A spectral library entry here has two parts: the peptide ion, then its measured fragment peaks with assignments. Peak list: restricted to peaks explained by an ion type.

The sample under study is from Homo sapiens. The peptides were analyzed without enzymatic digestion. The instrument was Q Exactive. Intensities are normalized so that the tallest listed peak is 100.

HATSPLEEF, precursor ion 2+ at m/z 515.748
166.086 100 y1
209.103 9 b2
277.118 19 y2-H2O
397.183 12 b4
607.319 14 b6
718.351 6 b7-H2O
736.361 18 b7
Assignment confidence: high